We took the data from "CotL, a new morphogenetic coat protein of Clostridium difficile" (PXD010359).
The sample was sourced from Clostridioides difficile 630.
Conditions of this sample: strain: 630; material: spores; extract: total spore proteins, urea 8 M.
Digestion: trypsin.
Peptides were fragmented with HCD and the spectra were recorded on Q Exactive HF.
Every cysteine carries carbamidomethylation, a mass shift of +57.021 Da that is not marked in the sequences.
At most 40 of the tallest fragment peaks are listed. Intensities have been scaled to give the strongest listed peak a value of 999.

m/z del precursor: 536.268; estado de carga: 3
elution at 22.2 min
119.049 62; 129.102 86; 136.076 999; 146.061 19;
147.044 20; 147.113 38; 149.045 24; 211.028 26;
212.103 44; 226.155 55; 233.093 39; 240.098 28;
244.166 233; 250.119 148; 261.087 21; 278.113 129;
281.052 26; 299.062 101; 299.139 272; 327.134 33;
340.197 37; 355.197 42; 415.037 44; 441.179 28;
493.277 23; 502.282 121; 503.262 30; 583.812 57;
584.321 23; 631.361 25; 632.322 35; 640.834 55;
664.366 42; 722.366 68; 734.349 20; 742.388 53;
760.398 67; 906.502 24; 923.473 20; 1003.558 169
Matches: {"YYNYPNKYKEPK": "high"}
Mods: none | Chemical formula: C77H107N17O21 | From protein: Spore coat protein CotA (cotA, Q186G8) | Protein positions: 37-48 | Order not fixed by the main ion series: N6-K7, Y8-E10
Marked peaks: y1 (147.113), y2 (244.166), y5 (664.366), y7 (906.502), y8 (1003.558), y8++ (502.282), y9++ (583.812), y10++ (640.834), y11++ (722.366), b2 (327.134), b3 (441.179), y1-H2O (129.102), y2-H2O (226.155), y3-H2O (355.197), y8-H2O++ (493.277), y10-NH3++ (632.322), a2 (299.139), int(PN) (212.103), int(YN-CO) (250.119), int(YN) (278.113), int(PNK) (340.197), int(YPNK) (503.262), int(PNKYK) (631.361), int(PNKYKE) (760.398), Imm-Y (136.076)